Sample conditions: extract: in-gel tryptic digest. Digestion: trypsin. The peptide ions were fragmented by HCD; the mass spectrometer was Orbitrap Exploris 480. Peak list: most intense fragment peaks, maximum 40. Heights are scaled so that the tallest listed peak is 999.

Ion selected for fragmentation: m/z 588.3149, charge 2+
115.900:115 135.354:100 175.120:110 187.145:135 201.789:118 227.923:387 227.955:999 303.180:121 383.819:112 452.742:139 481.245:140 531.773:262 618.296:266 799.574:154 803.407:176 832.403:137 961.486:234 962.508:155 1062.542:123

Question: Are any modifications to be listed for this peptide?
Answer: No reportable modification.

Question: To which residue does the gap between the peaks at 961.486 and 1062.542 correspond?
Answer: Taking the difference yields 101.056, in agreement with threonine (T), residue mass 101.048.

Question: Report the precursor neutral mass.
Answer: In daltons, 1174.615, from (m/z − 1.00728) × 2.

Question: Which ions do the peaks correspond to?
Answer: y5 618.296, y10^2 531.773, y9 961.486, y7 803.407, y9^2 481.245, y8^2 452.742, a2 187.145, y10 1062.542, y3 303.180, y1 175.120

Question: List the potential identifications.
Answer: LTGTGKWEGAR
Chance of being right: 0.99

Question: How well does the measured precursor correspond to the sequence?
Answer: Error +4.9 ppm vs. calculated m/z 588.3120.